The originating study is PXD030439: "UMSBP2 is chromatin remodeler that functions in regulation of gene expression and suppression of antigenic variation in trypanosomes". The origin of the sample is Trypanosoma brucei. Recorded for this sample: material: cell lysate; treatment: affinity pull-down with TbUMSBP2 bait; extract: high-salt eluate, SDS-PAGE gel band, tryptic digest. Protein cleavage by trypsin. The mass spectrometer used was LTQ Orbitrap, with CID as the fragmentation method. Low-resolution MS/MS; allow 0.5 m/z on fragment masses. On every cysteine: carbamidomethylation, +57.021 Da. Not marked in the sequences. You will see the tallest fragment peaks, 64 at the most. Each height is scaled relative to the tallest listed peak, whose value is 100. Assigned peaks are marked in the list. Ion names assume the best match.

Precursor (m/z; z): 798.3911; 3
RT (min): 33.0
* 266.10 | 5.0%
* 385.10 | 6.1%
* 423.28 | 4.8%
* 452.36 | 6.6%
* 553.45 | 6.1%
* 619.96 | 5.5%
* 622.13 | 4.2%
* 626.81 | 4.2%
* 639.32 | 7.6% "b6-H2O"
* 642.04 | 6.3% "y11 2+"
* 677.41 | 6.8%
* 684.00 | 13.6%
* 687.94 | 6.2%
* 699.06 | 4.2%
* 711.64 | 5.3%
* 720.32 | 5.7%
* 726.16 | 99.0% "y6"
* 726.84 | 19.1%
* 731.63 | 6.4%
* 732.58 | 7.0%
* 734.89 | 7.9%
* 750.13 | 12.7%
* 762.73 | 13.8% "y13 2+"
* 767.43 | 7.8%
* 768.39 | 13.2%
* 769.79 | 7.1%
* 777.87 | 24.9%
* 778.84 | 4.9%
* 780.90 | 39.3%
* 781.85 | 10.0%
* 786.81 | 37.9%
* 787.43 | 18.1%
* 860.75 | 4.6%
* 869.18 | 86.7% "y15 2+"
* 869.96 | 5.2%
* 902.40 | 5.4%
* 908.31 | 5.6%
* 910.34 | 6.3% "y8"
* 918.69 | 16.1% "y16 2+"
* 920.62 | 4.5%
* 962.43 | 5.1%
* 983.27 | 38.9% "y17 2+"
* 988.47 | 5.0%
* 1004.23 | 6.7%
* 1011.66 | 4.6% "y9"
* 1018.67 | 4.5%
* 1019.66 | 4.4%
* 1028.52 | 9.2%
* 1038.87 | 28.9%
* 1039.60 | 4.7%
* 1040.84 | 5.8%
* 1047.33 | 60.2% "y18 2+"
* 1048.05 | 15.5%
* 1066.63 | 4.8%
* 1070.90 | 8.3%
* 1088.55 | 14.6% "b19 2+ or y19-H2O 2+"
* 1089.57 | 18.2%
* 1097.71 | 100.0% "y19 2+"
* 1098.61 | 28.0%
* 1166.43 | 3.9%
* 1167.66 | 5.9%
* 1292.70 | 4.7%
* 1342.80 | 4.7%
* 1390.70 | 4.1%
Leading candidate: AQTQEVPDELRDTLAYTDEAK [98%]
Modifications: none
Formula: C101H161N27O40
Calculated monoisotopic mass: 2392.1394 Da
Precursor mass error: +5.0 ppm
Intensity explained: 48%
Backbone bonds with an ion: 10 of 20
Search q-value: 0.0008
Species: Trypanosoma brucei
Precursor neutral mass: 2392.151 Da
Residues whose order the peaks leave open: A1-Q2, P7-D8, E9-L10, R11-D12, L14-A15, Y16-K21